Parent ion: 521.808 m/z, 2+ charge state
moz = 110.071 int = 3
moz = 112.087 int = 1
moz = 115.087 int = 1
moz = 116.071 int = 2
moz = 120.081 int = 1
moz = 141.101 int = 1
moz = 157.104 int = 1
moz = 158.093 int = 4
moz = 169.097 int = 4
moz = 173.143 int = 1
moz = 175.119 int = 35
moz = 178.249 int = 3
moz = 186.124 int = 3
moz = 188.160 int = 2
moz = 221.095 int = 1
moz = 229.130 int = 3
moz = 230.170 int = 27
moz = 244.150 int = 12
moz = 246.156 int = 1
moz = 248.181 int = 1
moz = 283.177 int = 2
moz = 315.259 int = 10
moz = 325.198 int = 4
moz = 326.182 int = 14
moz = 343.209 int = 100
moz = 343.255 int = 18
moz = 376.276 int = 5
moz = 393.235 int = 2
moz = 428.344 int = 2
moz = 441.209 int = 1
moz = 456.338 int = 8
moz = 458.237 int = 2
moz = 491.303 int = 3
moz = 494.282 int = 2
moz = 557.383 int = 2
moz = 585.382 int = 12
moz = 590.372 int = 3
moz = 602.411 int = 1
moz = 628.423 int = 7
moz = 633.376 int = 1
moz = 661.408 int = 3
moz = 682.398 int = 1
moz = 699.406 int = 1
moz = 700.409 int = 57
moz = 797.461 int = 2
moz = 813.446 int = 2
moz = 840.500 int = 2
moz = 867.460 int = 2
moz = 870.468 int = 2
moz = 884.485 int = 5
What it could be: {"[+229.1629]-IIEDPAR": 0.99}
Formula: C43[13C]4H80N11[15N]O14
Calculated monoisotopic mass: 1041.6021 Da
Protein match: Echinoderm microtubule-associated protein-like 2 (EML2, O95834)
Location: 416-422
Taxon: Homo sapiens
Precursor neutral mass: 1041.601 Da
Peak annotations:
ion	m/z
imm. R-NH3	112.087
internal PA-CO	141.101
y(1)-NH3+	158.093
internal PA	169.097
y(1)+	175.119
y(2)-NH3+	229.130
intact tag	230.170
y(2)+	246.156
a(1)+	315.259
y(3)-H2O+	325.198
y(3)-NH3+	326.182
y(3)+	343.209
b(1)+	343.255
a(2)+	428.344
y(4)-NH3+	441.209
b(2)+	456.338
y(4)+	458.237
a(3)+	557.383
b(3)+	585.382
b(4)-H2O+	682.398
b(4)+	700.409
b(5)+	797.461

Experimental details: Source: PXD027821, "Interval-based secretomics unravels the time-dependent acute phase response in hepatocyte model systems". Sample source (organism): Homo sapiens. Conditions of this sample: material: secretome (cell culture supernatant). Peptides were generated by digestion with trypsin. Acquired on Q Exactive.